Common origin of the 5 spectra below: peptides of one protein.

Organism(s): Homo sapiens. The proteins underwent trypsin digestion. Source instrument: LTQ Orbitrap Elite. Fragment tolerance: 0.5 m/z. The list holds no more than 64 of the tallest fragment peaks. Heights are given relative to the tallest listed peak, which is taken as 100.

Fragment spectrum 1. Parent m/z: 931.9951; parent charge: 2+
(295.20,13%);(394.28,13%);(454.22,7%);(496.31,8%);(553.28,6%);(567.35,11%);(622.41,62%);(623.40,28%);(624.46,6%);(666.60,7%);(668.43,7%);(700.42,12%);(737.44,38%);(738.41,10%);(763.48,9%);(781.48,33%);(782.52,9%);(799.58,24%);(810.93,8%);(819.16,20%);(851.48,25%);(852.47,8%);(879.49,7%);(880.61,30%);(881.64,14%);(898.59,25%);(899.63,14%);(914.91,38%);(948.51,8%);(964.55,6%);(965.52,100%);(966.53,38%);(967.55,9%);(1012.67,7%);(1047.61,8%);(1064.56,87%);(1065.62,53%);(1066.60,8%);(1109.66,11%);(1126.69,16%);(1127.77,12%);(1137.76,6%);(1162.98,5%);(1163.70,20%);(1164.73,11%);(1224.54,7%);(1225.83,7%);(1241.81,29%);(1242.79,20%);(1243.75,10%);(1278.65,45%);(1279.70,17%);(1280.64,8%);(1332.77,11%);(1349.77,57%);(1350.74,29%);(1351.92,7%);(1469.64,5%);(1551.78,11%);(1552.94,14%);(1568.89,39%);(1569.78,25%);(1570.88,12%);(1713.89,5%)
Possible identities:
1. LITSVADVVNNDPMVGSK(+4) - 0.99
Labelled peaks:
295.20,y3
394.28,y4
622.41,y6
737.44,y7
851.48,y8
965.52,y9
1064.56,y10
1163.70,y11
1278.65,y12
1349.77,y13
819.16,y16++
700.42,b7
799.58,b8
898.59,b9
1012.67,b10
1126.69,b11
1241.81,b12
1568.89,b15
948.51,y9-NH3
1047.61,y10-NH3
1332.77,y13-NH3
666.60,y13-H2O++
496.31,b5-H2O
567.35,b6-H2O
781.48,b8-H2O
880.61,b9-H2O
1109.66,b11-NH3
1224.54,b12-NH3
1551.78,b15-NH3
623.40,y6 iso1
738.41,y7 iso1
782.52,b8-H2O iso1
852.47,y8 iso1
881.64,b9-H2O iso1
899.63,b9 iso1
966.53,y9 iso1
1065.62,y10 iso1
1127.77,b11 iso1
1164.73,y11 iso1
1242.79,b12 iso1
1279.70,y12 iso1
1350.74,y13 iso1
1569.78,b15 iso1

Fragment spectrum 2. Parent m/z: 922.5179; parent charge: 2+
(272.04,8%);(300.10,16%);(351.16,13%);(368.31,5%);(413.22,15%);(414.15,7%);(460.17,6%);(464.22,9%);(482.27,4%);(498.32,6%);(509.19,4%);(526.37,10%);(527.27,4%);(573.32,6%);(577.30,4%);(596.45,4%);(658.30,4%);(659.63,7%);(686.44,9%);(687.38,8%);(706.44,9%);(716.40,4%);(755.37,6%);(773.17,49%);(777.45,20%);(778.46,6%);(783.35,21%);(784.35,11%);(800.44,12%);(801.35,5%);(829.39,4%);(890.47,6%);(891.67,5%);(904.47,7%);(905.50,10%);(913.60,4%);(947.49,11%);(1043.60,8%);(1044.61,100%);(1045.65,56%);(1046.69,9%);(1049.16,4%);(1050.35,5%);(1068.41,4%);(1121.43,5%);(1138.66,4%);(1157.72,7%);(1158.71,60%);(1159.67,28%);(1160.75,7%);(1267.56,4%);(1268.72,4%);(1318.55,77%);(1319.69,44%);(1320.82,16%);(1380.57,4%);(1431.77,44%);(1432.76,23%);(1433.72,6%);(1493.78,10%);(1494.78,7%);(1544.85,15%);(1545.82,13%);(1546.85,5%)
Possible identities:
1. WLLLC(cam)NPGLAELIAEK(+4) - 0.99
Labelled peaks:
351.16,y3
464.22,y4
577.30,y5
706.44,y6
777.45,y7
890.47,y8
947.49,y9
1044.61,y10
1158.71,y11
1318.55,y12
1431.77,y13
716.40,y13++
1544.85,y14
773.17,y14++
829.39,y15++
300.10,b2
413.22,b3
526.37,b4
686.44,b5
800.44,b6
1138.66,b10
1267.56,b11
1493.78,b13
783.35,b6-NH3
272.04,a2
498.32,a4
658.30,a5
913.60,prec-H2O++
527.27,b4 iso1
778.46,y7 iso1
784.35,b6-NH3 iso1
801.35,b6 iso1
1045.65,y10 iso1
1159.67,y11 iso1
1319.69,y12 iso1
1432.76,y13 iso1
1494.78,b13 iso1
1545.82,y14 iso1

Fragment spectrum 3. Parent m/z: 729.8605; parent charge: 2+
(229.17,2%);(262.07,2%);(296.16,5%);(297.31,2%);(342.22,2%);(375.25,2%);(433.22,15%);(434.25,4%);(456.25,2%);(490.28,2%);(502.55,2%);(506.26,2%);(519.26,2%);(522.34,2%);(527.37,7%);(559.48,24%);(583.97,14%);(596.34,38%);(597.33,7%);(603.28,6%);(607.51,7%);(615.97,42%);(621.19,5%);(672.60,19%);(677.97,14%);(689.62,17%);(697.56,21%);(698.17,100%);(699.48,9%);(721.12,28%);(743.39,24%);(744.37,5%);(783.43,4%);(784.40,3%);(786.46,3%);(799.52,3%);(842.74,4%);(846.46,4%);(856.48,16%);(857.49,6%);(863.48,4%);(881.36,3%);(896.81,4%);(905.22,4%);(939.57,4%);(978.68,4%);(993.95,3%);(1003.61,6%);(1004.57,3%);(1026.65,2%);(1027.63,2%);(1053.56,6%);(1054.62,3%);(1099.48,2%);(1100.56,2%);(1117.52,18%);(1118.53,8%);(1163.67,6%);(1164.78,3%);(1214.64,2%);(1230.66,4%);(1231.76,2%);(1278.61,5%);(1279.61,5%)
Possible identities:
1. DIINM(ox)LFYHDR(+6) - 0.99
Labelled peaks:
296.16,y2
433.22,y3
596.34,y4
743.39,y5
856.48,y6
1003.61,y7
1117.52,y8
559.48,y8++
1230.66,y9
615.97,y9++
672.60,y10++
229.17,b2
342.22,b3
456.25,b4
603.28,b5
863.48,b7
1026.65,b8
1163.67,b9
1278.61,b10
1100.56,y8-NH3
699.48,b6-NH3
846.46,b7-NH3
721.12,prec-H2O++
434.25,y3 iso1
597.33,y4 iso1
744.37,y5 iso1
857.49,y6 iso1
1004.57,y7 iso1
1118.53,y8 iso1
1164.78,b9 iso1
1231.76,y9 iso1
1279.61,b10 iso1

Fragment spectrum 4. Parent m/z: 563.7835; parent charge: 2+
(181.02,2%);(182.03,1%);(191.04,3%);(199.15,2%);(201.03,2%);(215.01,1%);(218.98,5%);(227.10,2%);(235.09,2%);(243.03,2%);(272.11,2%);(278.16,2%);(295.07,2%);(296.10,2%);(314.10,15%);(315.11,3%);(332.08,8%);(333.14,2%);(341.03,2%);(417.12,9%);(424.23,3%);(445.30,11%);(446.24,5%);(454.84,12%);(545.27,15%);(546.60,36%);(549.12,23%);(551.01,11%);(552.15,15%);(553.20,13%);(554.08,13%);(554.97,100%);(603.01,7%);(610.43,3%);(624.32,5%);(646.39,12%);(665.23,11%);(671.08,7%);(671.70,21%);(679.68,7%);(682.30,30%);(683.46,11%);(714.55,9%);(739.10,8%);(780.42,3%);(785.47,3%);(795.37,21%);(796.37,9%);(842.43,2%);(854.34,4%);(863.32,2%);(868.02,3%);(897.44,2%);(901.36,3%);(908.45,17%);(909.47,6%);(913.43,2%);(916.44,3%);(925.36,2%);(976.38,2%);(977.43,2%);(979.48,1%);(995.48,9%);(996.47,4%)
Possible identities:
1. MSLIEEEGSK(+4) - 0.99
Labelled peaks:
295.07,y3
424.23,y4
553.20,y5
682.30,y6
795.37,y7
908.45,y8
454.84,y8++
995.48,y9
218.98,b2
332.08,b3
445.30,b4
976.38,b9
665.23,y6-NH3
201.03,b2-H2O
314.10,b3-H2O
191.04,a2
554.97,prec-H2O++
446.24,b4 iso1
683.46,y6 iso1
796.37,y7 iso1
909.47,y8 iso1
996.47,y9 iso1

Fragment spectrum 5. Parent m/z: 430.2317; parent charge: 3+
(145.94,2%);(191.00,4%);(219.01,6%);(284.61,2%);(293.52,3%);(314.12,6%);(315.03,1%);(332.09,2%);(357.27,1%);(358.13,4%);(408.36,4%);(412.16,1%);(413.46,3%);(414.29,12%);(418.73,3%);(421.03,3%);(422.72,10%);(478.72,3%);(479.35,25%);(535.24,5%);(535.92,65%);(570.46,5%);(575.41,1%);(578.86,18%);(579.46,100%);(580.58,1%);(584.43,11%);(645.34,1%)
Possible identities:
1. MSLIEEEGSK(+4)R(+6) - 0.99
Labelled peaks:
358.13,y6++
422.72,y7++
479.35,y8++
535.92,y9++
579.46,y10++
219.01,b2
570.46,y10-H2O++
191.00,a2

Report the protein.
Glycogen phosphorylase, liver form (PYGL, P06737).

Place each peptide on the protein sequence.
MSLIEEEGSK (429-438), MSLIEEEGSKR (429-439), WLLLCNPGLAELIAEK (492-507), LITSVADVVNNDPMVGSK (623-640), DIINMLFYHDR (761-771).

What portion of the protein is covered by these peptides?
They cover 56 of 847 residues (7%).